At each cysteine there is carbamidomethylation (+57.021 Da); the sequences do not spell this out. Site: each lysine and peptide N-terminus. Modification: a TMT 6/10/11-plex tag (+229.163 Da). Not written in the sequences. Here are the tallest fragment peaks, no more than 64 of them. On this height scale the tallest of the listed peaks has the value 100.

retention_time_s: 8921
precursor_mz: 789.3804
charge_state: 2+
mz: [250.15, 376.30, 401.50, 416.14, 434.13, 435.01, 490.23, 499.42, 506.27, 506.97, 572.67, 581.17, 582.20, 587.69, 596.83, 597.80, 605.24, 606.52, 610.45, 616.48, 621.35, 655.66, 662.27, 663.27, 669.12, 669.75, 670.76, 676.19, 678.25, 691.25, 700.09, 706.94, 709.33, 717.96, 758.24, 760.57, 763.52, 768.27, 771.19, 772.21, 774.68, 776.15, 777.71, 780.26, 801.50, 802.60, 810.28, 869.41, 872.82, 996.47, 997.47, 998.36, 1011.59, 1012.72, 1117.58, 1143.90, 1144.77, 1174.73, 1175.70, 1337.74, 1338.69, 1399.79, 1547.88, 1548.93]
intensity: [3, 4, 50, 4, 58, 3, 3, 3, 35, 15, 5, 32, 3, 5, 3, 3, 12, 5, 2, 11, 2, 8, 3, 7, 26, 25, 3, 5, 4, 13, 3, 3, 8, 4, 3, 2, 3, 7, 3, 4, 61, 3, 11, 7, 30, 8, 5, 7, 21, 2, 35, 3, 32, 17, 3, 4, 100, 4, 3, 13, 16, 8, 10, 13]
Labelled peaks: 250.15 -> y2 | 434.13 -> y4 | 581.17 -> y5 | 709.33 -> y7 | 810.28 -> y8 | 768.27 -> b4 | 869.41 -> b5 | 997.47 -> b7 | 1144.77 -> b8 | 1399.79 -> b11 | 416.14 -> y4-H2O | 691.25 -> y7-H2O | 490.23 -> b2-H2O | 435.01 -> y4 isotope | 582.20 -> y5 isotope | 998.36 -> b7 isotope
Hits:
#1 DYFLTGAFPSAC [99%]
Modified residues: only the fixed ones; Elemental formula: C70[13C]4H105N14[15N]O21S; Monoisotopic mass: 1576.7435 Da; Precursor mass error: +1.8 ppm; Cleavages seen: 6 of 11; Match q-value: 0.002; Protein: phosphoenolpyruvate carboxykinase (GTP) (PAPYR_1883, A0ABQ8UUK3); Organism: Paratrimastix pyriformis; Observed mass: 1576.746 Da; Specificity: one end was not made by the enzyme

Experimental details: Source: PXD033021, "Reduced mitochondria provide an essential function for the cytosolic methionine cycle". The origin of the sample is Paratrimastix pyriformis. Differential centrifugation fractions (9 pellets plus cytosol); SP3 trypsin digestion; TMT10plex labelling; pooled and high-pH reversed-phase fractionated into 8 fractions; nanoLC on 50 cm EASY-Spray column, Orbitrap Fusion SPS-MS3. Experimental condition: material: cells; tmt channels: differential centrifugation subcellular fractions (LOPIT). The digest was prepared with trypsin. Tandem mass spectra were obtained on Orbitrap Fusion by means of CID fragmentation. Low-resolution MS/MS; allow 0.5 m/z on fragment masses.